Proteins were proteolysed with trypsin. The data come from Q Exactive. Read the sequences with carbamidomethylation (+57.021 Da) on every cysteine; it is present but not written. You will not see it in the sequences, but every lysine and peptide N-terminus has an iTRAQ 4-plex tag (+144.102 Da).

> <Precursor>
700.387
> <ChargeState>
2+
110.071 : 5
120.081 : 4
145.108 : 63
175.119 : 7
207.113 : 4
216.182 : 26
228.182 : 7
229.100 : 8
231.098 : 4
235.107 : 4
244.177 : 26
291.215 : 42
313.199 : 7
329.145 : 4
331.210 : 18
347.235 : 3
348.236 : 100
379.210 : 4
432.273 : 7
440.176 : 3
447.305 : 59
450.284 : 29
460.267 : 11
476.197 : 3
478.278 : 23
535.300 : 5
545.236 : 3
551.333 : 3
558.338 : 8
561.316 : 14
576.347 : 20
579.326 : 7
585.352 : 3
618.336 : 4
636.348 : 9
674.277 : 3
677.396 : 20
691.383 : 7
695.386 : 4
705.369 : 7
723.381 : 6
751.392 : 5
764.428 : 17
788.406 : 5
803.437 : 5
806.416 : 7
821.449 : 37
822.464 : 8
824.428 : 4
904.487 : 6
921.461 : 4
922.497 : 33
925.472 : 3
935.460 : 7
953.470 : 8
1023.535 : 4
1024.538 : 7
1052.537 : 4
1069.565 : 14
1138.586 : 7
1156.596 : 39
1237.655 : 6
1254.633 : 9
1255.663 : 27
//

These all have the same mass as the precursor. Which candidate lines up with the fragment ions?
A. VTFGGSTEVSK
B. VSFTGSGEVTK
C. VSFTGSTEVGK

Answer: C (VSFTGSTEVGK). Count of matched b and y ions: 3 for A, 13 for B and 19 for C.

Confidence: 0.99
Annotation: 120.08 (F immonium), 145.11 (whole tag), 207.11 (internal SF-CO), 216.18 (a1), 231.10 (internal TE), 235.11 (internal SF), 244.18 (b1), 291.22 (y1), 313.20 (b2-H2O), 331.21 (b2), 348.24 (y2), 447.31 (y3), 450.28 (a3), 460.27 (b3-H2O), 478.28 (b3), 551.33 (a4), 558.34 (y4-H2O), 561.32 (b4-H2O), 576.35 (y4), 579.33 (b4), 618.34 (b5-H2O), 636.35 (b5), 677.40 (y5), 691.38 (precursor-H2O++), 695.39 (a6), 705.37 (b6-H2O), 723.38 (b6), 764.43 (y6), 803.44 (y7-H2O), 806.42 (b7-H2O), 821.45 (y7), 824.43 (b7), 904.49 (y8-H2O), 922.50 (y8), 925.47 (a8), 935.46 (b8-H2O), 953.47 (b8), 1024.54 (a9), 1052.54 (b9), 1069.57 (y9), 1138.59 (y10-H2O), 1156.60 (y10)